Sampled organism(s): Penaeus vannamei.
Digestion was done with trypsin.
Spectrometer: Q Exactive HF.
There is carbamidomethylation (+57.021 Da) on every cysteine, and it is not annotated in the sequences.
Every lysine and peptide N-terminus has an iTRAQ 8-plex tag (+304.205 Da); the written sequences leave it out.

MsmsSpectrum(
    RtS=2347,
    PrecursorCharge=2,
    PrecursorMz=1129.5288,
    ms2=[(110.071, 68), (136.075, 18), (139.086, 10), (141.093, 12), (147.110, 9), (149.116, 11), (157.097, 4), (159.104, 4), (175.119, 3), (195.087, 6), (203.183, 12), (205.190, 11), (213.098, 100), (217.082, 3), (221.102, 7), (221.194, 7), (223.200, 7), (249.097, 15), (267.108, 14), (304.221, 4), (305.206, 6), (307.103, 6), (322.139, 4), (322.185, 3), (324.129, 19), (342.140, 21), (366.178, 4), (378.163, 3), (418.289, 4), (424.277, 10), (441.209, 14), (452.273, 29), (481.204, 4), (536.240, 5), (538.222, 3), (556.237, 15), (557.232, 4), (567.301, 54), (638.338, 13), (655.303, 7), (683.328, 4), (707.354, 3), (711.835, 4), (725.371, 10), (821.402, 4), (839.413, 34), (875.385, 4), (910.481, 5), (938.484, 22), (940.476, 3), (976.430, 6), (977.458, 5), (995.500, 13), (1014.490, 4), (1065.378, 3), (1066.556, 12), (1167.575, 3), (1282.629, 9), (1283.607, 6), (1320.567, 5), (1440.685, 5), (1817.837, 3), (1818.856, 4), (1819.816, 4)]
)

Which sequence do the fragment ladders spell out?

Since the precursor at m/z 1129.5288 has charge 2+, its neutral mass is 2257.043 Da.

y ladder, read from the C-terminal end, beginning with water plus a proton (19.018):
y2 213.098: +194.080 = a gap (could be G + H, in either order)
y3 342.140: +129.042 = E
y4 441.209: +99.069 = V
y5 556.237: +115.028 = D
y6 655.303: +99.066 = V
y8 875.385: +220.082 = a gap (could be G + Y, in either order)
y9 976.430: +101.045 = T
y 1320.567: +344.137 = a gap (residues unknown)
What remains between the final y ion and the whole peptide (MH+)? 937.48 = a gap (residues unknown)

b ions read from the N-terminal end; the starting point is a proton (1.007):
b1 452.273: +451.266 = F with the terminal +304.21
b2 567.301: +115.028 = D
b3 638.338: +71.037 = A
b4 725.371: +87.033 = S
b5 839.413: +114.042 = N
b6 938.484: +99.071 = V
b7 995.500: +57.016 = G
b8 1066.556: +71.056 = A
b10 1282.629: +216.073 = a gap (could be D + T, or E + S, in either order)
b12 1440.685: +158.056 = a gap (could be A + S, or G + T, in either order)
b 1817.837: +377.152 = a gap (residues unknown)

Across the two ladders, b 1440.685 to the complement of y 875.385: 57.01 = G
Across the two ladders, b 1440.685 to the complement of y 655.303: 163.07 = Y

From these steps alone: FDASNVGA<216.073>TGYVDVE<194.080>.

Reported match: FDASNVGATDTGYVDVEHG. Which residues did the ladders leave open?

TD accounts for the 216.073 gap (calc. 216.075).
HG accounts for the 194.080 gap (calc. 194.080).
Total: 2257.044 Da calculated, 2257.043 Da from the precursor.

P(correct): 99%
Matched peaks: y2 = 213.098; y3 = 342.140; y4 = 441.209; y5 = 556.237; y6 = 655.303; y8 = 875.385; y9 = 976.430; y13 = 1320.567; b1 = 452.273; b2 = 567.301; b3 = 638.338; b4 = 725.371; b5 = 839.413; b6 = 938.484; b7 = 995.500; b8 = 1066.556; b9 = 1167.575; b10 = 1282.629; b12 = 1440.685; b15 = 1817.837; y2-H2O = 195.087; y3-H2O = 324.129; y5-H2O = 538.222; b4-H2O = 707.354; b5-H2O = 821.402; a1 = 424.277; internal VG = 157.097; internal TD = 217.082; internal EH-H2O = 249.097; internal EH = 267.108; internal TGY = 322.139; internal VEH = 366.178; internal YVD = 378.163; internal DVEH = 481.204; imm H = 110.071; imm Y = 136.075